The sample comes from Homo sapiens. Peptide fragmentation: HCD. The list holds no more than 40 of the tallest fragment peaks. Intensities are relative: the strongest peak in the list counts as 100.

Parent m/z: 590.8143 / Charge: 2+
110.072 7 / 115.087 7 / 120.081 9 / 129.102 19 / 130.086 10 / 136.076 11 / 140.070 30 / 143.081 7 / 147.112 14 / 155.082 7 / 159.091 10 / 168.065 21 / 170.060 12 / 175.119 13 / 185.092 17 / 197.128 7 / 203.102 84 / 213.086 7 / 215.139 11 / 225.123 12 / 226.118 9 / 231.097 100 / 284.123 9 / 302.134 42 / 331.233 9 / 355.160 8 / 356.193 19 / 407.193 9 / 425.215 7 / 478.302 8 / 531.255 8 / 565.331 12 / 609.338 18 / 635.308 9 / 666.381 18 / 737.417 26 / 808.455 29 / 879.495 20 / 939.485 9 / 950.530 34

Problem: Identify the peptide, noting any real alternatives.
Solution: TEAAAATSFAIK
Conf.: 0.99
Other contenders: none in contention

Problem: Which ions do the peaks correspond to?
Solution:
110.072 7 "unassigned" / 115.087 7 "internal AA-28" / 120.081 9 "immonium F" / 129.102 19 "y1-18" / 130.086 10 "y1-17" / 136.076 11 "unassigned" / 140.070 30 "unassigned" / 143.081 7 "internal AA" / 147.112 14 "y1" / 155.082 7 "unassigned" / 159.091 10 "unassigned" / 168.065 21 "unassigned" / 170.060 12 "unassigned" / 175.119 13 "unassigned" / 185.092 17 "unassigned" / 197.128 7 "unassigned" / 203.102 84 "a2" / 213.086 7 "b2-18" / 215.139 11 "unassigned" / 225.123 12 "unassigned" / 226.118 9 "unassigned" / 231.097 100 "b2" / 284.123 9 "b3-18" / 302.134 42 "b3" / 331.233 9 "y3" / 355.160 8 "b4-18" / 356.193 19 "unassigned" / 407.193 9 "internal ATSF" / 425.215 7 "unassigned" / 478.302 8 "y4" / 531.255 8 "unassigned" / 565.331 12 "y5" / 609.338 18 "unassigned" / 635.308 9 "unassigned" / 666.381 18 "y6" / 737.417 26 "y7" / 808.455 29 "y8" / 879.495 20 "y9" / 939.485 9 "unassigned" / 950.530 34 "y10"